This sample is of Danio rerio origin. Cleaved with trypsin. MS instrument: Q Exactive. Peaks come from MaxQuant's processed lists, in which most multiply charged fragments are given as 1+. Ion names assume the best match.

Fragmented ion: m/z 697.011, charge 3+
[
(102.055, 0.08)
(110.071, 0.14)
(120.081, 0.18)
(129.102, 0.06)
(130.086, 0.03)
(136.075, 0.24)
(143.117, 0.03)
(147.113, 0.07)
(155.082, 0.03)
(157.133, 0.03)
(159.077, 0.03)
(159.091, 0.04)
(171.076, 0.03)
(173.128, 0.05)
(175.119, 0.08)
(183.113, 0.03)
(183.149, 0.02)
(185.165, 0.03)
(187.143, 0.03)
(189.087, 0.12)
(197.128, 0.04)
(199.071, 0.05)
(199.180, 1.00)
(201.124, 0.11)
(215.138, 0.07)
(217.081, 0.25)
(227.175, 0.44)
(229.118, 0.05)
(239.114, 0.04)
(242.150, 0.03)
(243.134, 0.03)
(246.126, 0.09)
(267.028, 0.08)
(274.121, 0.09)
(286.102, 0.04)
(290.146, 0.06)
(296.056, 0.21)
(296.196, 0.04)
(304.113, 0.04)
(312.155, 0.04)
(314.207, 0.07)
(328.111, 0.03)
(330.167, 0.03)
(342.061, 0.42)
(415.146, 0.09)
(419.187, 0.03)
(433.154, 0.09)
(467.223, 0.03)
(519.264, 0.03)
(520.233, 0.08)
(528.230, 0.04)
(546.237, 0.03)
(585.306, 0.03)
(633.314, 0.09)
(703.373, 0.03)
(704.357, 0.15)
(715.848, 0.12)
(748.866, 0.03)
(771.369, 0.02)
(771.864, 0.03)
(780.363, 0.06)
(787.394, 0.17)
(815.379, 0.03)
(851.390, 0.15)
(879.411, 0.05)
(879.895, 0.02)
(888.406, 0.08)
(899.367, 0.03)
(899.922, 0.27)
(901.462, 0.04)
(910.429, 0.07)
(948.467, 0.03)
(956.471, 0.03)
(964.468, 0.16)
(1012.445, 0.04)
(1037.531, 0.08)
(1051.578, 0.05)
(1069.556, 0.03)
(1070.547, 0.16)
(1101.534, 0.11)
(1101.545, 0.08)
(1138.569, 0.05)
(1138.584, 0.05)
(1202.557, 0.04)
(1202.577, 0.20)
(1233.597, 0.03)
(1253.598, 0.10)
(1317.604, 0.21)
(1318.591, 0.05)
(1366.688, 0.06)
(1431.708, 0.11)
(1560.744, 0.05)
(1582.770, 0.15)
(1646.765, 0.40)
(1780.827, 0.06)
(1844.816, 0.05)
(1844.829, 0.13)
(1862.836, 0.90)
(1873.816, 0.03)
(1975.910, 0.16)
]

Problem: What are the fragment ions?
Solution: 102.055 = imm(E), 110.071 = imm(H), 173.128 = internal-LS-CO, 183.113 = internal-LS-H2O, 187.143 = internal-LT-CO, 189.087 = internal-SE-CO, 197.128 = internal-LT-H2O, 199.071 = internal-SE-H2O, 199.180 = a2+, 201.124 = internal-LS, 215.138 = internal-LT, 217.081 = internal-SE, 227.175 = b2+, 229.118 = internal-ID, 239.114 = internal-TH, 243.134 = internal-EI, 286.102 = internal-SES-H2O, 290.146 = y2+, 296.196 = b3-H2O+, 304.113 = internal-SES, 312.155 = internal-LSE-H2O, 314.207 = b3+, 330.167 = internal-LSE, 419.187 = y3+, 433.154 = internal-SESE, 467.223 = internal-IDTH, 520.233 = y4+, 633.314 = y5+, 704.357 = y6+, 715.848 = y12++, 771.369 = y13-H2O++, 771.864 = y13-NH3++, 780.363 = y13++, 787.394 = y7-CH4SO+, 815.379 = y14-NH3++, 851.390 = y7+, 879.411 = y15-H2O++, 879.895 = y15-NH3++, 888.406 = y15++, 964.468 = y8+, 1037.531 = y9-CH4SO+, 1101.534 = y9+, 1138.584 = y10-CH4SO+, 1202.577 = y10+, 1253.598 = y11-CH4SO+, 1317.604 = y11+, 1366.688 = y12-CH4SO+, 1582.770 = y14-CH4SO+, 1646.765 = y14+, 1844.829 = y16-H2O+, 1862.836 = y16+, 1975.910 = y17+

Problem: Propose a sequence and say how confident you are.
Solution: ILSESEIDTHLM[Oxidation]ALTERD
How sure: 99%

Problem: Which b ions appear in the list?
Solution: b2 and b3.